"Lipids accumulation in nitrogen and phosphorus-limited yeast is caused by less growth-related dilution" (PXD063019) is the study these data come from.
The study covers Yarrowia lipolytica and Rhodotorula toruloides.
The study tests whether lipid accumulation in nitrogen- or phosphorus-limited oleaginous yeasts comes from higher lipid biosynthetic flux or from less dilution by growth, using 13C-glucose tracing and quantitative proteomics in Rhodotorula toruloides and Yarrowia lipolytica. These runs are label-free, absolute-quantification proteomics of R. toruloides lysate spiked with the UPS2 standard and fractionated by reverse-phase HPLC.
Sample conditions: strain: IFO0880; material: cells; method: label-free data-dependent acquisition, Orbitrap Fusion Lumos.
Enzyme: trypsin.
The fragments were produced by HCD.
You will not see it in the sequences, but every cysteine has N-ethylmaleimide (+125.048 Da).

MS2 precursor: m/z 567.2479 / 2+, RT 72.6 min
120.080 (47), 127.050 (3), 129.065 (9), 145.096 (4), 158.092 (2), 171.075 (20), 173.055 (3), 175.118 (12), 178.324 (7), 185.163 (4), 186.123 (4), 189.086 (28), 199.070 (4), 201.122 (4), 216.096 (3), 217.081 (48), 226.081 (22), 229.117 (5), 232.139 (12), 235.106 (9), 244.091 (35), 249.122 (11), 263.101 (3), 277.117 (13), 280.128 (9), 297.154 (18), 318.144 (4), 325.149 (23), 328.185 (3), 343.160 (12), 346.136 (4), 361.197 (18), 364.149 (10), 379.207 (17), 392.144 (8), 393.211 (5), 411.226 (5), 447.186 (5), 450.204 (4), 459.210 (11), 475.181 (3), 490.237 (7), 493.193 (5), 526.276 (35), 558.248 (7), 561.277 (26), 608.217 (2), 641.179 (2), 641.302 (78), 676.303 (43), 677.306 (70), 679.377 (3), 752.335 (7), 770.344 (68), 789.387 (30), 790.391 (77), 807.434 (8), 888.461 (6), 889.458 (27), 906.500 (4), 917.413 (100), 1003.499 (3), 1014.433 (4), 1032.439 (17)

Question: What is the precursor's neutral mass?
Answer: By the relation M = (m/z − 1.00728) × 2, M is 1132.481 Da.

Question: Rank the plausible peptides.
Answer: TDFEDFFGR (high)

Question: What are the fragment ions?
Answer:
  120.080 Imm-F
  158.092 y_1-NH3
  175.118 y_1
  189.086 a_2
  199.070 b_2-H2O
  217.081 b_2
  232.139 y_2
  235.106 DF-CO internal
  249.122 FE-CO internal
  263.101 DF internal
  277.117 FE internal
  346.136 b_3-H2O
  361.197 y_3-H2O
  364.149 b_3
  379.207 y_3
  392.144 DFE internal
  450.204 y_7-H2O 2+
  459.210 y_7 2+
  475.181 b_4-H2O
  493.193 b_4
  526.276 y_4
  608.217 b_5
  641.302 y_5
  752.335 y_6-H2O
  770.344 y_6
  917.413 y_7
  1014.433 y_8-H2O
  1032.439 y_8
Probably mixed in: DLVQDLYLR (2+), giving b_2 229.117, b_3 328.185, y_5 679.377, y_6 807.434, y_7 906.500